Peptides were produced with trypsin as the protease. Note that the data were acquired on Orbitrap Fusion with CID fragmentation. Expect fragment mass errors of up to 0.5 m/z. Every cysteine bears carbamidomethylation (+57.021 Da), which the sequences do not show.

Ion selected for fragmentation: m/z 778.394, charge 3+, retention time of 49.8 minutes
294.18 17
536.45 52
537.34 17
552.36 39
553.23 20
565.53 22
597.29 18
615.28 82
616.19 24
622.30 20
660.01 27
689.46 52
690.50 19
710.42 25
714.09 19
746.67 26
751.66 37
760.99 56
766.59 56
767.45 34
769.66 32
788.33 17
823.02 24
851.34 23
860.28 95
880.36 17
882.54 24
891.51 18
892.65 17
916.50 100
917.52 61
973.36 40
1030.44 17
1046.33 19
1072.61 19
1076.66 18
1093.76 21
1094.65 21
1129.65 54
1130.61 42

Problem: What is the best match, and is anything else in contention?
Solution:
  ELTRDPGFCQGGVNIHYLEK	99%

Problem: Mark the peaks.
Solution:
552.36 y4
565.53 y10++
597.29 b5-H2O
615.28 b5
616.19 b5 isotope
622.30 b11-H2O++
660.01 b12++
689.46 y5
690.50 y5 isotope
766.59 b14++
823.02 b15++
860.28 y15++
882.54 b16-H2O++
891.51 b16++
916.50 y7 or b8
973.36 b17++
1046.33 y18++
1072.61 y9
1076.66 b9
1129.65 y10
1130.61 y10 isotope

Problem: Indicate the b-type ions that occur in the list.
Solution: b5, b9, b12, b14, b15, b16 and b17.

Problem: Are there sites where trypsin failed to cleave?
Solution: Yes, 1; the enzyme did not cut after R4.

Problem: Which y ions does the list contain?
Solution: y4, y5, y9, y10, y15 and y18.